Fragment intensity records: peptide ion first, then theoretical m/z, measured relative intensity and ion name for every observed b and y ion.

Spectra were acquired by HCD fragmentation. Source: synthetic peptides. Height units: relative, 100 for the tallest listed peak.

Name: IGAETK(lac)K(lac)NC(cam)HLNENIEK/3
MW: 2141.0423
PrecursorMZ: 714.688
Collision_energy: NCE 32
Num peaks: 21
147.113 54 y1
171.113 100 b2
242.150 52 b3
276.155 39 y2
371.193 22 b4
389.239 4 y3
430.230 8 y7++
472.240 45 b5
498.759 14 y8++
503.282 18 y4
578.774 6 y9++
632.325 8 y5
746.368 18 y6
835.912 14 y12++
859.452 30 y7
872.472 12 b7
877.412 9 b14++
996.511 19 y8
998.476 5 b16++
1014.986 19 y16++
1270.584 5 y10

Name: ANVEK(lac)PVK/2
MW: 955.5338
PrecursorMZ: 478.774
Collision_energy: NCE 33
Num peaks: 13
147.113 30 y1
186.087 84 b2
246.181 9 y2
285.156 8 b3
343.234 100 y3
386.234 4 y6++
414.198 2 b4
443.256 1 y7++
543.350 71 y4
614.314 1 b5
672.393 62 y5
771.461 54 y6
885.504 8 y7

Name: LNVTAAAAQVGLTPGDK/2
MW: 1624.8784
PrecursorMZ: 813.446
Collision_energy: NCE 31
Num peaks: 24
147.113 38 y1
228.134 100 b2
262.140 2 y2
319.161 9 y3
327.203 28 b3
416.214 93 y4
428.250 11 b4
499.287 9 b5
517.262 36 y5
570.325 10 b6
630.346 5 y6
641.362 22 b7
650.349 4 y14++
687.367 34 y7
786.436 15 y8
840.457 5 b9
914.494 14 y9
939.526 6 b10
985.531 37 y10
1056.568 29 y11
1127.605 25 y12
1198.643 20 y13
1299.690 20 y14
1398.759 2 y15

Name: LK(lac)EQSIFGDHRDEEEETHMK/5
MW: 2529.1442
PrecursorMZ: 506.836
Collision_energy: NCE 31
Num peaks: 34
147.113 47 y1
208.110 1 y3++
258.634 2 y4++
278.153 17 y2
314.207 22 b2
323.155 2 y5++
329.674 10 b5++
383.157 1 y9+++
386.216 3 b6++
415.212 4 y3
443.250 14 b3
480.877 20 y11+++
488.261 5 b8++
516.260 4 y4
516.719 3 y8++
519.220 4 y12+++
538.227 39 y13+++
571.309 13 b4
574.232 6 y9++
587.250 100 y14+++
624.944 3 y15+++
645.302 5 y5
652.283 5 y10++
653.955 4 y16+++
658.341 24 b5
720.812 7 y11++
771.425 5 b6
774.345 4 y6
778.326 5 y12++
795.354 4 b19+++
806.836 9 y13++
880.371 3 y14++
903.388 1 y7
1032.430 4 y8

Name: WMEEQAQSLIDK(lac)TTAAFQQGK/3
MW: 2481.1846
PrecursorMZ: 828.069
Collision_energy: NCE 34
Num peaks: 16
147.113 83 y1
204.134 38 y2
318.127 30 b2
332.193 46 y3
447.170 29 b3
460.251 28 y4
607.320 60 y5
678.357 100 y6
749.394 74 y7
850.442 80 y8
903.367 24 b7
951.489 66 y9
1103.483 29 b9
1151.605 28 y10
1266.632 53 y11
1379.717 29 y12